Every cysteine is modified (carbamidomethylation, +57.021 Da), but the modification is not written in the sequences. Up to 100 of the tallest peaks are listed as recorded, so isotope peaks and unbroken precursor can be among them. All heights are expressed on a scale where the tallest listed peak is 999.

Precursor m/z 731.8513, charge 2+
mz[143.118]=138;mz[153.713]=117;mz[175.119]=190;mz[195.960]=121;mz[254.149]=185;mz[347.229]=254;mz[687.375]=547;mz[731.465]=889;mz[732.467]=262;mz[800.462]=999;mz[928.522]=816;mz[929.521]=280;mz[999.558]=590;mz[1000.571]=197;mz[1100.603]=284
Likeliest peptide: DSCTAQLNIK(fo)ER
Chance of being right: 90%
Modifications: formylation on K10
Elemental formula: C58H99N19O23S
Theoretical neutral mass: 1461.6882 Da
Precursor mass error: -0.1 ppm
Matched intensity: 63%
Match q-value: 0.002
From protein: Titin (Ttn, A2ASS6)
Measured neutral mass: 1461.688 Da
Order not fixed by the main ion series: D1-C3, N8-E11
Assigned peaks: 800.462 = y6, 928.522 = y7, 999.558 = y8, 687.375 = y5, 1100.603 = y9, 929.521 = y7+i, 175.119 = y1

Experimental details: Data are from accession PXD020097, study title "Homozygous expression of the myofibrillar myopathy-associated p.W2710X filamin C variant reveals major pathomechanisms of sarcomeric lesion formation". The sample is from Mus musculus. Experimental condition: material: soleus muscle fiber sarcoplasm, laser-microdissected; extract: tryptic digest. Proteins were digested with trypsin. Measured on Q Exactive.